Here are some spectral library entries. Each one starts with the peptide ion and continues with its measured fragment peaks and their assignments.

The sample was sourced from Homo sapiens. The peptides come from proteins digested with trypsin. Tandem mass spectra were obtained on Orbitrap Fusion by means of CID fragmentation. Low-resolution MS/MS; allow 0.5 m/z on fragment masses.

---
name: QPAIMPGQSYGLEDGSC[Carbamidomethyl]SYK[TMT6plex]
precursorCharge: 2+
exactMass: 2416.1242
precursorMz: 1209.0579
m_z: [365.25, 376.27, 393.18, 539.39, 540.23, 541.24, 626.36, 703.32, 786.29, 787.55, 822.22, 823.34, 832.30, 873.26, 890.90, 909.24, 910.22, 921.27, 930.56, 939.16, 947.31, 980.61, 1003.10, 1003.92, 1012.69, 1045.16, 1046.27, 1054.16, 1055.22, 1069.40, 1095.49, 1104.87, 1155.05, 1157.15, 1167.67, 1172.88, 1174.25, 1175.31, 1176.88, 1178.93, 1190.85, 1243.43, 1287.42, 1288.39, 1344.52, 1345.47, 1346.46, 1371.55, 1372.56, 1507.81, 1508.77, 1509.66, 1576.77, 1577.86, 1594.81, 1595.79, 1596.82, 1723.88, 1858.47, 1859.45, 1860.39, 1876.39, 1877.37, 1878.73]
rel_int: [4, 3, 7, 3, 35, 10, 5, 3, 7, 4, 8, 4, 4, 4, 4, 5, 3, 3, 38, 100, 4, 7, 2, 7, 69, 15, 14, 5, 3, 14, 3, 11, 3, 2, 5, 7, 15, 16, 11, 2, 5, 4, 3, 3, 28, 31, 5, 2, 4, 12, 15, 2, 2, 3, 19, 30, 5, 2, 2, 9, 3, 19, 53, 11]
label: [null, "y1", "b4-NH3", "y2", null, null, "y3", null, "y4", null, null, null, null, "y5", null, null, null, null, "y6", "y15(2+)", null, null, null, null, null, "y7", null, null, null, null, null, null, null, null, null, null, "y8", null, null, null, null, "b12", "y9", null, "y10", null, null, null, "b13", "y11", null, null, "y12-H2O", null, "y12", null, null, null, null, null, null, null, null, "b18"]
Conf.: 0.90